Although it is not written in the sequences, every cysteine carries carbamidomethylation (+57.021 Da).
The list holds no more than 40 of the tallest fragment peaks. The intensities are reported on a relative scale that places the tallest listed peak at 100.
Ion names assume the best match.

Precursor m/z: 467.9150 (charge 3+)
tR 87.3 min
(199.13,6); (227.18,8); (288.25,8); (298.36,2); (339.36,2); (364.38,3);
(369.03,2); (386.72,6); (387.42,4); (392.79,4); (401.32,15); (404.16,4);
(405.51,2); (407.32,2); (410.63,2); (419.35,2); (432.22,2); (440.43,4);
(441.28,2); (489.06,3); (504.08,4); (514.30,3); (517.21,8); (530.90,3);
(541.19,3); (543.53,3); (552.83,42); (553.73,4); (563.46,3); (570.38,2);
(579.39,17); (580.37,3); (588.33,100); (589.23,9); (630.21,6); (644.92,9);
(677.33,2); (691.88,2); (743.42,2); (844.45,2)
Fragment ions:
* 743.42 = y5
* 844.45 = y6 +T
* 552.83 = y8^2 +PY
* 588.33 = y9^2 +A
* 644.92 = y10^2 +L
* 227.18 = b2 +IL
* 298.36 = b3 +A
* 579.39 = y9-H2O^2
* 199.13 = a2
Candidate sequences:
  ILAPYTDFHYR(+6) - firm, 99%
Modifications: a heavy SILAC label on R11
Elemental formula: C61[13C]6H94N16O17
Precursor error: +3.4 ppm
Matched intensity: 61%
Cleavages seen: 5 of 10
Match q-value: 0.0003

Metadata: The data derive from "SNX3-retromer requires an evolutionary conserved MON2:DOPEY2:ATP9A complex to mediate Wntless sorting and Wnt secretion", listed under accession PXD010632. The sample derives from Homo sapiens. Proteins were proteolysed with trypsin. Data were collected with CID fragmentation on LTQ Orbitrap Velos. Fragment m/z values are accurate only to about 0.5.